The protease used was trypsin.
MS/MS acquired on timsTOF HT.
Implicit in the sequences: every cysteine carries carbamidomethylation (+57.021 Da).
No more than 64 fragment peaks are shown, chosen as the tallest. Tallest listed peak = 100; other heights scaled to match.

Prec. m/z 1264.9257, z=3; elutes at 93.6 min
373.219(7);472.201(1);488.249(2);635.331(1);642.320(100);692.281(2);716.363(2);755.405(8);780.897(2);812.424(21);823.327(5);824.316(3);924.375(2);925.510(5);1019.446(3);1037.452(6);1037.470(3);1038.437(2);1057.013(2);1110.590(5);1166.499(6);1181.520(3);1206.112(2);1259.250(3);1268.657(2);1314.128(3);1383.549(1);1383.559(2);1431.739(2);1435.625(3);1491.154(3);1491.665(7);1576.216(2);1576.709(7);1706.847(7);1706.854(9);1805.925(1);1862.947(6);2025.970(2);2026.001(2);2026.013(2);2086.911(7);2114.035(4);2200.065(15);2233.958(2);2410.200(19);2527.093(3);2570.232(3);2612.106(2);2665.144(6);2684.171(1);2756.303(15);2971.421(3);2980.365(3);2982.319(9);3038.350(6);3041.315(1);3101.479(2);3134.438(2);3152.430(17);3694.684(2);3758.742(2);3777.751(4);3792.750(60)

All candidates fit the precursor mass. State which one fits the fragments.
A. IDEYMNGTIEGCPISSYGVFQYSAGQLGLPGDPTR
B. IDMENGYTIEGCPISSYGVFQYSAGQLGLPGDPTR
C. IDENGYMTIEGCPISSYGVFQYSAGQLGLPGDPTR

C

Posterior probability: 0.99
What each peak is: 373.22 [y3], 472.20 [b4], 488.25 [y4], 642.32 [y6], 692.28 [b6], 716.36 [y14^2+], 755.41 [y7], 812.42 [y8], 823.33 [b7], 924.38 [b8], 925.51 [y9], 1019.45 [b9-H2O], 1037.45 [b9], 1057.01 [y20^2+], 1110.59 [y11], 1166.50 [b10], 1259.25 [parent-NH3^3+], 1268.66 [y13], 1314.13 [y25^2+], 1383.56 [b12], 1431.74 [y14], 1706.85 [y16], 1805.93 [y17], 1862.95 [y18], 2026.00 [y19], 2086.91 [b19], 2200.07 [y21], 2233.96 [b20], 2410.20 [y23], 2570.23 [y24], 2612.11 [b23], 2665.14 [b24-H2O], 2756.30 [y26], 3038.35 [b28], 3101.48 [y29], 3134.44 [b29-NH3], 3792.75 [parent]